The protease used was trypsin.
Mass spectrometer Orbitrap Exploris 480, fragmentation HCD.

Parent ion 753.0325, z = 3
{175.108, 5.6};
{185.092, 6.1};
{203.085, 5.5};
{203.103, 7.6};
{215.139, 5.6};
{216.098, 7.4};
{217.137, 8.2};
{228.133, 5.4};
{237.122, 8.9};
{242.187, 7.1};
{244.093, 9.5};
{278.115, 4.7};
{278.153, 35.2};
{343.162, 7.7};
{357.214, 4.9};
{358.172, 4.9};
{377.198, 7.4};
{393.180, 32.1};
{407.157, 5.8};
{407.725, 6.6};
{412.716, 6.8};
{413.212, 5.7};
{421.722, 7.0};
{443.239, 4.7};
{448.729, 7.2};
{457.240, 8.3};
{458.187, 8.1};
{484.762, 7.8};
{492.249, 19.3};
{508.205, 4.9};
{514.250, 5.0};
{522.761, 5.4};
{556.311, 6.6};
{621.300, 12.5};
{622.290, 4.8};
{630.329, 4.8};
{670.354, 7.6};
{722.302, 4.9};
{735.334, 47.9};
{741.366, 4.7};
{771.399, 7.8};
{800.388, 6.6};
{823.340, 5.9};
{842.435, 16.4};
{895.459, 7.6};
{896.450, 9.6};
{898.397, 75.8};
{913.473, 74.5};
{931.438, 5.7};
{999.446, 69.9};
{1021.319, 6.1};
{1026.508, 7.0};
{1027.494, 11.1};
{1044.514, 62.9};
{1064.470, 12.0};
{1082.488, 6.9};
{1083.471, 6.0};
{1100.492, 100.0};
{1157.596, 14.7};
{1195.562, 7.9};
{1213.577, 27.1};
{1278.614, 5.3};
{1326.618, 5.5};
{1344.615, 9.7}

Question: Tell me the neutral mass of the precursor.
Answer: 2256.076 Da; that is (m/z − 1.00728) times 3.

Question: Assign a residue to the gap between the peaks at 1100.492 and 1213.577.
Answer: The match is leucine or isoleucine (L/I): gap 113.085, residue mass 113.084.

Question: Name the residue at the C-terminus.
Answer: Residue: lysine (K).

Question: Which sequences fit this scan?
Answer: LKDAQNTAAMLTTYNEVDMK, probability 99%

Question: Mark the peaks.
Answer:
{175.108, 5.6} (int TT-CO);
{185.092, 6.1} (int TT-H2O);
{203.085, 5.5} (int AM);
{203.103, 7.6} (int TT);
{215.139, 5.6} (int LT);
{216.098, 7.4} (int NT);
{217.137, 8.2} (?);
{228.133, 5.4} (?);
{237.122, 8.9} (?);
{242.187, 7.1} (b2);
{244.093, 9.5} (int NE);
{278.115, 4.7} (int YN);
{278.153, 35.2} (y2);
{343.162, 7.7} (int NEV);
{357.214, 4.9} (b3);
{358.172, 4.9} (int NTAA);
{377.198, 7.4} (b7-H2O(2+));
{393.180, 32.1} (y3);
{407.157, 5.8} (int YNE);
{407.725, 6.6} (?);
{412.716, 6.8} (b8-H2O(2+));
{413.212, 5.7} (b8-NH3(2+));
{421.722, 7.0} (b8(2+));
{443.239, 4.7} (?);
{448.729, 7.2} (b9-NH3(2+));
{457.240, 8.3} (b9(2+));
{458.187, 8.1} (int NEVD);
{484.762, 7.8} (?);
{492.249, 19.3} (y4);
{508.205, 4.9} (int TYNE);
{514.250, 5.0} (b10-NH3(2+));
{522.761, 5.4} (b10(2+));
{556.311, 6.6} (b5);
{621.300, 12.5} (?);
{622.290, 4.8} (?);
{630.329, 4.8} (?);
{670.354, 7.6} (b6);
{722.302, 4.9} (?);
{735.334, 47.9} (y6);
{741.366, 4.7} (?);
{771.399, 7.8} (b7);
{800.388, 6.6} (?);
{823.340, 5.9} (?);
{842.435, 16.4} (b8);
{895.459, 7.6} (b9-H2O);
{896.450, 9.6} (b9-NH3);
{898.397, 75.8} (y7);
{913.473, 74.5} (b9);
{931.438, 5.7} (?);
{999.446, 69.9} (y8);
{1021.319, 6.1} (?);
{1026.508, 7.0} (b10-H2O);
{1027.494, 11.1} (b10-NH3);
{1044.514, 62.9} (b10);
{1064.470, 12.0} (?);
{1082.488, 6.9} (y9-H2O);
{1083.471, 6.0} (y9-NH3);
{1100.492, 100.0} (y9);
{1157.596, 14.7} (b11);
{1195.562, 7.9} (y10-H2O);
{1213.577, 27.1} (y10);
{1278.614, 5.3} (?);
{1326.618, 5.5} (y11-H2O);
{1344.615, 9.7} (y11)

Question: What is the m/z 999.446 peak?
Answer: Identity of m/z 999.446: y8 - the last 8 residues (TYNEVDMK), charge 1+.

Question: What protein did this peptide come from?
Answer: Dihydrolipoyllysine-residue succinyltransferase component of 2-oxoglutarate dehydrogenase complex (Pden_0554, A1AZH2), residues 297 to 316.

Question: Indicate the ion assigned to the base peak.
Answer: The ion observed at m/z 1100.492 is y9. It represents the last 9 residues (TTYNEVDMK), charge 1+.

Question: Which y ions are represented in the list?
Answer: y2, y3, y4, y6, y7, y8, y9, y10 and y11.